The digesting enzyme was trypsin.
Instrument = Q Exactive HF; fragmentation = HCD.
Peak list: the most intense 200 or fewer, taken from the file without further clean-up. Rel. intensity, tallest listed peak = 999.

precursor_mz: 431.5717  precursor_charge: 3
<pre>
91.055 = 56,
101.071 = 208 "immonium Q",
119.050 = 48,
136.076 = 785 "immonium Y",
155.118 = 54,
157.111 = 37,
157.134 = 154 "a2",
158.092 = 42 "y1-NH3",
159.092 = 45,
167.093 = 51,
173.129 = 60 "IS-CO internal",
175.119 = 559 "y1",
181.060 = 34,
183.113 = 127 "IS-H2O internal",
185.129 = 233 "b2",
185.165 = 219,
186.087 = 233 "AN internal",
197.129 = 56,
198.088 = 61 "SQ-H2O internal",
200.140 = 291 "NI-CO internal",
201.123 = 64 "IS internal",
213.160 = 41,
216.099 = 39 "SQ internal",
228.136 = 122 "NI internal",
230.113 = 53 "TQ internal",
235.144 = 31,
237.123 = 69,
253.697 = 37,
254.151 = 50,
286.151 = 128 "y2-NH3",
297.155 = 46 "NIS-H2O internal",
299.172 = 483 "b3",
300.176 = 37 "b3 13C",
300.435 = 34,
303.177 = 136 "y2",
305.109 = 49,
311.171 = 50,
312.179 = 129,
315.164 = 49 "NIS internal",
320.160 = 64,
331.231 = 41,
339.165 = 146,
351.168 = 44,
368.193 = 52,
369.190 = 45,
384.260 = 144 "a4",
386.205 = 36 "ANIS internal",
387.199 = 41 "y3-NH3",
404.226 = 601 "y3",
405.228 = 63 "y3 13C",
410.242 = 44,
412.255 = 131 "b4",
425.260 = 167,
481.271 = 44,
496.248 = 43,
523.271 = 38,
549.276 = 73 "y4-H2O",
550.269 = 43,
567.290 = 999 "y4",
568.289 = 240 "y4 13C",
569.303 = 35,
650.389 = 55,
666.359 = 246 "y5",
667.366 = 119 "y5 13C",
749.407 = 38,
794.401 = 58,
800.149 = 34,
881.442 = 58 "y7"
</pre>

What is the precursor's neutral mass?
1291.693 Da. Working: subtract the proton mass 1.00728 from the m/z, then multiply by 3.

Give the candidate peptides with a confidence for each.
IANISQVYTQR (0.99)

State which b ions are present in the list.
b2, b3 and b4.

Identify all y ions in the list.
y1, y2, y3, y4, y5 and y7.

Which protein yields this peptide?
Proteasome alpha-type subunits domain-containing protein (SMACR_05500, A0A8S9A1W0), residues 116 to 126.